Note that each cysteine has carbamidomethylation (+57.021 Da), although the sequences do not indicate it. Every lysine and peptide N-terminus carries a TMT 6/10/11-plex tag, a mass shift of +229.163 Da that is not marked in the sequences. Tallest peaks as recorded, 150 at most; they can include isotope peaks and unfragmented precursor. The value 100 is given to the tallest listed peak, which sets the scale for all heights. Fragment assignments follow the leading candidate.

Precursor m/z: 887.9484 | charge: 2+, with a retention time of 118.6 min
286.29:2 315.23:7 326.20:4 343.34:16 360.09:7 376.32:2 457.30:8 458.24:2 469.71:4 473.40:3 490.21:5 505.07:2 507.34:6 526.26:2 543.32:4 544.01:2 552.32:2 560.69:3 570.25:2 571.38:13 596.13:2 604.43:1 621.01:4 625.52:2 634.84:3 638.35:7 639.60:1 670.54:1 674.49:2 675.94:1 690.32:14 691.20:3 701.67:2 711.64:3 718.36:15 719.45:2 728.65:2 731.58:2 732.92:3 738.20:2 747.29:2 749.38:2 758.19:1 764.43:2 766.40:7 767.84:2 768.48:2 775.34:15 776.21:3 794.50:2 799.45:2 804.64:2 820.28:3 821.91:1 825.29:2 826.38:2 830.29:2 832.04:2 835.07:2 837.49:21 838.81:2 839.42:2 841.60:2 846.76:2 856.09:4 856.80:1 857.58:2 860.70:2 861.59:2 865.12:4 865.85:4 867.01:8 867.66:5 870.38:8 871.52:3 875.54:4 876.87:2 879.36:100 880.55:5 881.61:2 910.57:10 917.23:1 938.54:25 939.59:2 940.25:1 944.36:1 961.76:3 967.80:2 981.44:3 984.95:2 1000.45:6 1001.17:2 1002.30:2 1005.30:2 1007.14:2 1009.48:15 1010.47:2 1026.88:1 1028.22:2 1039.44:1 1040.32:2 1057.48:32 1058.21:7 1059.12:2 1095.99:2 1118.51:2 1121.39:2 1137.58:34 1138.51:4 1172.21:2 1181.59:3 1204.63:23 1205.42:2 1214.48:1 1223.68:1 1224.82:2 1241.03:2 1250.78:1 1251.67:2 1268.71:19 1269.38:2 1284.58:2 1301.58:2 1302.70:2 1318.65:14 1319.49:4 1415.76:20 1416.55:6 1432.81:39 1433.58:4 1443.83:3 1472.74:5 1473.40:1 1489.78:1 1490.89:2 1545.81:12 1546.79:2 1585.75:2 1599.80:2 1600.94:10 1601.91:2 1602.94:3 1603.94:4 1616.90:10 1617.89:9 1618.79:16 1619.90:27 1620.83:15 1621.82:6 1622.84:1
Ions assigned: a1 (315.23), b1 (343.34), b2 (457.30), b2 M+1 (458.24), y4-NH3 (490.21), y4 (507.34), a3 (543.32), b3 (571.38), y5 (638.35), a4 (690.32), b4 (718.36), b4 M+1 (719.45), y6-NH3 (749.38), y6 (766.40), b5 (775.34), b5 M+1 (776.21), y7 (837.49), parent-H2O²⁺ (879.36), a6 (910.57), b6 (938.54), b6 M+1 (939.59), y8 (1000.45), b7 (1009.48), b7 M+1 (1010.47), y9 (1057.48), b8 (1137.58), b8 M+1 (1138.51), y10 (1204.63), b9-NH3 (1251.67), b9 (1268.71), y11-NH3 (1301.58), y11-NH3 M+1 (1302.70), y11 (1318.65), y11 M+1 (1319.49), b10 (1415.76), y12 (1432.81), b11 (1472.74), b12 (1600.94), b12 M+1 (1601.91)
Best match: LNNFGYAQMFGQR 99%
Modified residues: only the fixed ones; Formula: C77[13C]4H120N21[15N]O21S; Explained intensity: 60%; Bonds covered: 12 of 12; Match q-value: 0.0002; Source protein: Coatomer subunit alpha (CopA) (PAPYR_4014, A0ABQ8UL54); Residues: 1187-1199; Species: Paratrimastix pyriformis; Observed mass: 1773.882 Da; Order not shown by the fragments: none

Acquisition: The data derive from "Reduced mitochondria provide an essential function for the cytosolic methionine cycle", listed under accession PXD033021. The sample under study is from Paratrimastix pyriformis. The sample: material: cells; tmt channels: differential centrifugation subcellular fractions (LOPIT). The protease here was trypsin. MS instrument: Orbitrap Fusion | fragmentation: CID. Fragment masses are of low resolution, good to about 0.5 m/z.